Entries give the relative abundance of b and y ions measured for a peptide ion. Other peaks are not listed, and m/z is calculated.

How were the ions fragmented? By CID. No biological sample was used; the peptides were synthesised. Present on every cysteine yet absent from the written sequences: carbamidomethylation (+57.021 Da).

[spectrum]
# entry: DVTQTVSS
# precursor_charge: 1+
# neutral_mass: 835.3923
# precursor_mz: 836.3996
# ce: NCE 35
mz | Relative intensity | Ion
444.21 | 3.9 | b4
521.26 | 2.6 | y5
545.26 | 19.5 | b5
622.30 | 5.2 | y6
644.33 | 100.0 | b6
731.36 | 31.2 | b7

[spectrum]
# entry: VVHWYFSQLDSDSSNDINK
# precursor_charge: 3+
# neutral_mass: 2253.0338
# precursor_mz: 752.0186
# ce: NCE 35
mz | Relative intensity | Ion
261.16 | 17.6 | y2
336.20 | 5.5 | b3
343.18 | 2.2 | b5 2+
345.67 | 5.5 | y6 2+
374.24 | 9.9 | y3
389.19 | 2.2 | y7 2+
416.71 | 3.3 | b6 2+
446.70 | 6.6 | y8 2+
460.23 | 4.4 | b7 2+
489.27 | 15.4 | y4
490.22 | 24.2 | y9 2+
522.28 | 5.5 | b4
524.26 | 36.3 | b8 2+
547.73 | 12.1 | y10 2+
580.80 | 72.5 | b9 2+
603.31 | 25.3 | y5
604.28 | 35.2 | y11 2+
638.31 | 100.0 | b10 2+
668.30 | 13.2 | y12 2+
681.83 | 61.5 | b11 2+
685.35 | 15.4 | b5
690.34 | 42.8 | y6
711.82 | 15.4 | y13 2+
739.34 | 83.5 | b12 2+
777.37 | 49.4 | y7
782.86 | 28.6 | b13 2+
785.35 | 8.8 | y14 2+
826.37 | 26.4 | b14 2+
832.41 | 30.8 | b6
866.89 | 7.7 | y15 2+
883.39 | 20.9 | b15 2+
892.40 | 43.9 | y8
919.45 | 13.2 | b7
940.91 | 39.6 | b16 2+
959.93 | 5.5 | y16 2+
979.43 | 64.8 | y9
997.45 | 89.0 | b17 2+
1028.46 | 7.7 | y17 2+
1047.50 | 43.9 | b8
1054.47 | 65.9 | b18 2+
1077.99 | 27.5 | y18 2+
1094.46 | 63.7 | y10
1160.59 | 17.6 | b9
1207.54 | 12.1 | y11
1275.62 | 13.2 | b10
1335.60 | 1.1 | y12
1362.65 | 1.1 | b11

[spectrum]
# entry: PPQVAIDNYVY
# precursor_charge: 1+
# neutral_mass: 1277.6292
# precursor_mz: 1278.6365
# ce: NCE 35
mz | Relative intensity | Ion
422.24 | 24.0 | b4
493.28 | 29.0 | b5
558.26 | 2.0 | y4
606.36 | 45.0 | b6
721.39 | 100.0 | b7
786.37 | 4.0 | y6
835.43 | 15.0 | b8
857.40 | 2.0 | y7
998.49 | 43.0 | b9
1084.53 | 3.0 | y9
1097.56 | 65.0 | b10
1181.58 | 7.0 | y10

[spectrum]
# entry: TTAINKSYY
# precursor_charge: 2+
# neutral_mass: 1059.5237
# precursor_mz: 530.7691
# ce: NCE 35
mz | Relative intensity | Ion
182.08 | 45.0 | y1
203.10 | 22.0 | b2
274.14 | 10.0 | b3
345.14 | 22.0 | y2
387.22 | 15.0 | b4
429.72 | 6.0 | y7 2+
432.18 | 3.0 | y3
440.23 | 22.0 | b8 2+
480.25 | 7.0 | y8 2+
501.27 | 5.0 | b5
560.27 | 6.0 | y4
629.36 | 6.0 | b6
674.31 | 45.0 | y5
716.39 | 22.0 | b7
787.40 | 29.0 | y6
858.44 | 89.0 | y7
879.46 | 100.0 | b8
959.48 | 1.0 | y8

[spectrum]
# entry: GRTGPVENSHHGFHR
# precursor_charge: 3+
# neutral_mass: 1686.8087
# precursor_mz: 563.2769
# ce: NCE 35
mz | Relative intensity | Ion
175.12 | 14.3 | y1
214.13 | 3.9 | b2
235.13 | 1.3 | b5 2+
258.64 | 2.6 | y4 2+
312.18 | 7.8 | y2
315.18 | 2.6 | b3
327.17 | 40.3 | y5 2+
372.20 | 1.3 | b4
395.70 | 18.2 | y6 2+
406.21 | 2.6 | b8 2+
439.21 | 13.0 | y7 2+
449.72 | 3.9 | b9 2+
459.25 | 14.3 | y3
469.25 | 1.3 | b5
496.23 | 42.8 | y8 2+
516.27 | 100.0 | y4
518.25 | 32.5 | b10 2+
568.32 | 7.8 | b6
586.78 | 19.5 | b11 2+
610.29 | 1.3 | y10 2+
615.29 | 13.0 | b12 2+
653.33 | 97.4 | y5
658.82 | 11.7 | y11 2+
687.33 | 13.0 | y12 2+
688.83 | 22.1 | b13 2+
697.36 | 40.3 | b7
737.85 | 22.1 | y13 2+
757.36 | 59.7 | b14 2+
790.39 | 14.3 | y6
811.41 | 14.3 | b8
877.42 | 3.9 | y7
898.44 | 22.1 | b9
991.46 | 3.9 | y8
1035.50 | 29.9 | b10

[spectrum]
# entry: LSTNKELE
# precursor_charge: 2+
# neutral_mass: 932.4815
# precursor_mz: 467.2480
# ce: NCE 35
mz | Relative intensity | Ion
148.06 | 31.0 | y1
201.12 | 34.5 | b2
259.64 | 6.9 | y4 2+
261.14 | 17.2 | y2
302.17 | 3.4 | b3
367.19 | 34.5 | y6 2+
393.72 | 10.3 | b7 2+
410.71 | 6.9 | y7 2+
416.21 | 6.9 | b4
518.28 | 24.1 | y4
544.31 | 3.4 | b5
632.33 | 17.2 | y5
673.35 | 24.1 | b6
733.37 | 86.2 | y6
786.44 | 100.0 | b7
820.40 | 20.7 | y7

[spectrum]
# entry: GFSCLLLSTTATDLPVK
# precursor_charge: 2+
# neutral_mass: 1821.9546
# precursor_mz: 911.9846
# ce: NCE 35
mz | Relative intensity | Ion
343.23 | 38.0 | y3
456.32 | 27.0 | y4
565.24 | 5.0 | b5
571.34 | 13.0 | y5
672.39 | 28.0 | y6
678.33 | 18.0 | b6
743.43 | 33.0 | y7
766.42 | 4.0 | y14 2+
791.41 | 52.0 | b7
809.94 | 4.0 | y15 2+
844.48 | 35.0 | y8
878.44 | 22.0 | b8
883.47 | 9.0 | y16 2+
945.53 | 42.0 | y9
979.49 | 11.0 | b9
1032.56 | 100.0 | y10
1080.54 | 7.0 | b10
1145.64 | 54.0 | y11
1151.58 | 9.0 | b11
1252.62 | 9.0 | b12
1258.73 | 22.0 | y12
1367.65 | 27.0 | b13
1371.81 | 4.0 | y13
1480.74 | 52.0 | b14
1676.86 | 12.0 | b16

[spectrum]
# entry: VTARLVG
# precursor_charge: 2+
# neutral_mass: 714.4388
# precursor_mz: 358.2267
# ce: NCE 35
mz | Relative intensity | Ion
175.11 | 4.0 | y2
201.12 | 34.0 | b2
271.18 | 4.0 | b5 2+
308.69 | 3.0 | y6 2+
320.71 | 100.0 | b6 2+
428.26 | 5.0 | b4
444.29 | 5.0 | y4
515.33 | 88.0 | y5
541.35 | 18.0 | b5
616.38 | 22.0 | y6
640.41 | 5.0 | b6